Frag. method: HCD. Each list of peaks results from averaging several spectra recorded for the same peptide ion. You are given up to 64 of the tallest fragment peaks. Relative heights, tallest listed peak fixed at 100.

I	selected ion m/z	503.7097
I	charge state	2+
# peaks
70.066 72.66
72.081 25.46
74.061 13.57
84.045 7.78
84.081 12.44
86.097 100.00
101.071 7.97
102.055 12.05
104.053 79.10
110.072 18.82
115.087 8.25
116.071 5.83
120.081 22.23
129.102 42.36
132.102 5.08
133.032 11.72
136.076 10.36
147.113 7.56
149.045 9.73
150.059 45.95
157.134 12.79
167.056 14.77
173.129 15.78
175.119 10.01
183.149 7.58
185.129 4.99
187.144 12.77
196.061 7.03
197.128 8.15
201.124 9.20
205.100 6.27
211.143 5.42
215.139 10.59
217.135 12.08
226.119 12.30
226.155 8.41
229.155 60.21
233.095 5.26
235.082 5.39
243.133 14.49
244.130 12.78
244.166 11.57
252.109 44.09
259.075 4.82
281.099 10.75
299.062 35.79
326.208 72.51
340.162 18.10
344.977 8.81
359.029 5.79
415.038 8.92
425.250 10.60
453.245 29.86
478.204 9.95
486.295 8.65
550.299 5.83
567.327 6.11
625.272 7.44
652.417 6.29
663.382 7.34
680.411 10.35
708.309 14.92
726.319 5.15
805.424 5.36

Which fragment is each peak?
[(150.059, "y1"), (281.099, "y2"), (252.109, "b2"), (478.204, "b4"), (625.272, "b5"), (726.319, "b6"), (235.082, "b2-NH3"), (708.309, "b6-H2O"), (70.066, "immonium P"), (74.061, "immonium T"), (84.045, "immonium E-H2O"), (102.055, "immonium E"), (104.053, "immonium M"), (110.072, "immonium H"), (120.081, "immonium F")]

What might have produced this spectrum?
HNPEFTMM (confident, 99%)

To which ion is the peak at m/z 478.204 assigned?
m/z 478.204 is labelled b4, which refers to the first 4 residues (HNPE), charge 1+.

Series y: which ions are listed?
y1 and y2.

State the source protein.
Lysine--tRNA ligase (lysS, P0A8N3), residues 271 to 278; number of other genes with the same peptide: 1.